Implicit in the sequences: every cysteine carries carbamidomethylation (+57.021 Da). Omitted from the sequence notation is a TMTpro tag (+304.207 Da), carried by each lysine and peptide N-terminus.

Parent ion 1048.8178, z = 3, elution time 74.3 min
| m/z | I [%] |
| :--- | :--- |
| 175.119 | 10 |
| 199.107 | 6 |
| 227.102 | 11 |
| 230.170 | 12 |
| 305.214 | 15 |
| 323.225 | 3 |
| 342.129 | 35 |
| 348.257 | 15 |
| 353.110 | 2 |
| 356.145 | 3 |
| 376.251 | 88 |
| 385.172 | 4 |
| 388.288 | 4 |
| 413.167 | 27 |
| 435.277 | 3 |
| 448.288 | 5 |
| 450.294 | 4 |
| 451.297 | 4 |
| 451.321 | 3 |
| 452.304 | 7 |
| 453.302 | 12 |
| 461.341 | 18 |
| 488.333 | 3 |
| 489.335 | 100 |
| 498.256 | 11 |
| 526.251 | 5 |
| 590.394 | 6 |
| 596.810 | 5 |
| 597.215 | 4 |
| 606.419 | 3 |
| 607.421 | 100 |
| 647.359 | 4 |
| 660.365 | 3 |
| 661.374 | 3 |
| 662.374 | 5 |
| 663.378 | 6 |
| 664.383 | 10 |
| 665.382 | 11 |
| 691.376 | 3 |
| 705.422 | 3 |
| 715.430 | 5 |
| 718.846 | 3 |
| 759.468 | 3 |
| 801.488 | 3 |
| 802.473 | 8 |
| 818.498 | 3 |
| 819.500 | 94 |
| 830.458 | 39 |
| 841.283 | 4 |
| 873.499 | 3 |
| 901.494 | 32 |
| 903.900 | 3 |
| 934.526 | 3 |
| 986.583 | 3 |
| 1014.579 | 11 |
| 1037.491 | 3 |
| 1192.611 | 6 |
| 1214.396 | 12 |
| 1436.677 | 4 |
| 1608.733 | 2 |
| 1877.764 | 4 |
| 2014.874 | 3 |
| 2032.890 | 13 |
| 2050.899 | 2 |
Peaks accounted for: y1 at 175.12 | internal PE-CO at 199.11 | internal PE at 227.10 | whole tag at 305.21 | internal PED at 342.13 | a1 at 348.26 | internal PEE at 356.15 | b1 at 376.25 | internal PEDA at 413.17 | a2 at 461.34 | b2 at 489.34 | internal PEDAI at 526.25 | y2-NH3 at 590.39 | y7^2 at 596.81 | y2 at 607.42 | y3-NH3 at 705.42 | b4 at 715.43 | y9^2 at 718.85 | y4-H2O at 801.49 | y4-NH3 at 802.47 | y4 at 819.50 | b5 at 830.46 | a6 at 873.50 | b6 at 901.49 | y13-H3PO4^2 at 903.90 | y5 at 934.53 | a7 at 986.58 | b7 at 1014.58 | y7 at 1192.61 | y9 at 1436.68 | y11 at 1608.73 | y15-H3PO4 at 2032.89
Best match: AIPEDAIPEES[Phospho]GDEDEEDPDKR [firm]
Intensity explained: 81%
Bonds covered: 13 of 21
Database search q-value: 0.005
From protein: Histone deacetylase 1 (Hdac1, O09106)
Residues: 383-404
Specificity: one end was not made by the enzyme

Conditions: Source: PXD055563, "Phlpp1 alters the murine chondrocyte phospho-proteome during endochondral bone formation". Species: Mus musculus. Experimental condition: material: chondrocytes; extract: phosphopeptide enriched (Fe-NTA); fraction: 04. The proteins were cleaved with trypsin. Measurements were performed with Orbitrap Fusion Lumos as the instrument.